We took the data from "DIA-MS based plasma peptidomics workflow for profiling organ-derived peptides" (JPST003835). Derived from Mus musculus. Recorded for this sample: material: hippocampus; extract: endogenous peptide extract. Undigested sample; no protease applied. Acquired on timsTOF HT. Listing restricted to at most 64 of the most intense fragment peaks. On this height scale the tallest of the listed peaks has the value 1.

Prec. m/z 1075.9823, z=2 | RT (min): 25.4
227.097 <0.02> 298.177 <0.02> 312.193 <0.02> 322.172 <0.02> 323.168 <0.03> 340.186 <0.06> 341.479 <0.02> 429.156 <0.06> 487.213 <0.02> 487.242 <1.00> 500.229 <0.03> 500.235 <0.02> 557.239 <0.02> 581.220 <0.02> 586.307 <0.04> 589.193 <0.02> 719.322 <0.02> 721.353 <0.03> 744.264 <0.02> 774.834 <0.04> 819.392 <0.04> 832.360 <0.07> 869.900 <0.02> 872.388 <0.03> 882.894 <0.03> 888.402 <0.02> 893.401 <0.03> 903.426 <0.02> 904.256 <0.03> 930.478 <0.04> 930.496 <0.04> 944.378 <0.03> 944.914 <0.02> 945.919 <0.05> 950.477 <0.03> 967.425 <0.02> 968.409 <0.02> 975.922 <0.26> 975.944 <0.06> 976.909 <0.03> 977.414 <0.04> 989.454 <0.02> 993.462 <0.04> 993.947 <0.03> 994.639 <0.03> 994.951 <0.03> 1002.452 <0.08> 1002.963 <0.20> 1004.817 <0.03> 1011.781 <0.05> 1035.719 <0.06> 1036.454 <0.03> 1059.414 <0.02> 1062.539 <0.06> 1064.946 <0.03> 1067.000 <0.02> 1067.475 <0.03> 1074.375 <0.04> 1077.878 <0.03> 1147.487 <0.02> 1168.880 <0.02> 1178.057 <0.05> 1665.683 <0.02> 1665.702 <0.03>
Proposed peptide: SLPSDEEGENYSKEVPEIE
Match confidence: 0.99
Molecular formula: C91H139N21O39; Calculated monoisotopic mass: 2149.9539 Da; Explained intensity: 53%; Bonds covered: 9 of 18; Source protein: Proenkephalin-A (Penk, P22005); Protein positions: 241-259; Neutral mass: 2149.950 Da; Stretches of unproven order: S1-L2, S4-D5, E6-E9, N10-Y11, S12-E14, P16-E17
Fragment matches:
227.097 <0.02>(?) 298.177 <0.02>(b3) 312.193 <0.02>(?) 322.172 <0.02>(?) 323.168 <0.03>(?) 340.186 <0.06>(int. PEI) 341.479 <0.02>(?) 429.156 <0.06>(?) 487.213 <0.02>(?) 487.242 <1.00>(y4) 500.229 <0.03>(?) 500.235 <0.02>(b5) 557.239 <0.02>(?) 581.220 <0.02>(?) 586.307 <0.04>(y5) 589.193 <0.02>(?) 719.322 <0.02>(?) 721.353 <0.03>(?) 744.264 <0.02>(?) 774.834 <0.04>(b14-NH3^2) 819.392 <0.04>(?) 832.360 <0.07>(?) 869.900 <0.02>(?) 872.388 <0.03>(b16-H2O^2) 882.894 <0.03>(?) 888.402 <0.02>(?) 893.401 <0.03>(?) 903.426 <0.02>(?) 904.256 <0.03>(?) 930.478 <0.04>(y8) 930.496 <0.04>(?) 944.378 <0.03>(b9) 944.914 <0.02>(?) 945.919 <0.05>(b17^2) 950.477 <0.03>(?) 967.425 <0.02>(y17-NH3^2) 968.409 <0.02>(?) 975.922 <0.26>(y17^2) 975.944 <0.06>(?) 976.909 <0.03>(?) 977.414 <0.04>(?) 989.454 <0.02>(?) 993.462 <0.04>(b18-H2O^2) 993.947 <0.03>(b18-NH3^2) 994.639 <0.03>(?) 994.951 <0.03>(?) 1002.452 <0.08>(b18^2) 1002.963 <0.20>(?) 1004.817 <0.03>(?) 1011.781 <0.05>(?) 1035.719 <0.06>(?) 1036.454 <0.03>(?) 1059.414 <0.02>(?) 1062.539 <0.06>(?) 1064.946 <0.03>(?) 1067.000 <0.02>(precursor-H2O^2) 1067.475 <0.03>(precursor-NH3^2) 1074.375 <0.04>(?) 1077.878 <0.03>(?) 1147.487 <0.02>(?) 1168.880 <0.02>(?) 1178.057 <0.05>(?) 1665.683 <0.02>(?) 1665.702 <0.03>(?)